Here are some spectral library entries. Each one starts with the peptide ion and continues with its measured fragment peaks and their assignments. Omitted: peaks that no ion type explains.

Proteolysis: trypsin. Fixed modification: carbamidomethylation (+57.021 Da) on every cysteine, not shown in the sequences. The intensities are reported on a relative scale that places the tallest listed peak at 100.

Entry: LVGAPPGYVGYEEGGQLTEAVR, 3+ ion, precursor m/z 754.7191
BEGIN PEAKS
101.071 [19] (imm Q);
102.055 [15] (imm E);
136.076 [100] (imm Y);
143.118 [15] (internal AV-CO);
159.076 [14] (internal EG-CO);
171.112 [13] (internal AV);
175.119 [65] (y1);
185.164 [67] (a2);
187.071 [11] (internal EG);
193.097 [18] (internal GY-CO);
197.128 [11] (internal LT-H2O);
213.159 [43] (b2);
215.138 [14] (internal LT);
221.092 [12] (internal GY);
228.134 [12] (internal VGA);
242.149 [10] (internal QL);
270.181 [49] (b3);
274.186 [13] (y2);
313.223 [19] (a4);
341.217 [19] (b4);
345.224 [26] (y3);
415.197 [19] (internal PPGY);
474.266 [24] (y4);
514.264 [22] (internal PPGYV);
571.286 [11] (internal PPGYVG);
575.313 [77] (y5);
688.398 [53] (y6);
816.453 [11] (y7);
854.475 [21] (b9);
873.479 [27] (y8);
911.495 [13] (b10);
930.496 [58] (y9);
961.466 [76] (y18++);
1059.542 [36] (y10);
1188.579 [18] (y11);
1408.661 [12] (y13)
END PEAKS
Reliability: confident, 99%

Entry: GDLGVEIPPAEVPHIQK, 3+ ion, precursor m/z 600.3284
BEGIN PEAKS
101.071 [8] (imm Q);
102.055 [8] (imm E);
110.071 [11] (imm H);
129.102 [36] (y1-H2O);
147.113 [11] (y1);
173.056 [11] (b2);
257.160 [6] (y2-H2O);
258.144 [24] (a3);
286.138 [32] (b3);
325.150 [8] (b4-H2O);
388.254 [8] (y3);
395.191 [11] (internal PPAE);
399.222 [6] (internal LGVE);
494.261 [12] (internal PPAEV);
509.787 [15] (y9++);
549.307 [7] (y10-H2O++);
558.312 [100] (y10++);
622.366 [41] (y5);
684.357 [8] (b7);
721.430 [8] (y6);
921.514 [10] (y8);
1018.567 [23] (y9);
1115.618 [34] (y10)
END PEAKS
Reliability: confident, 99%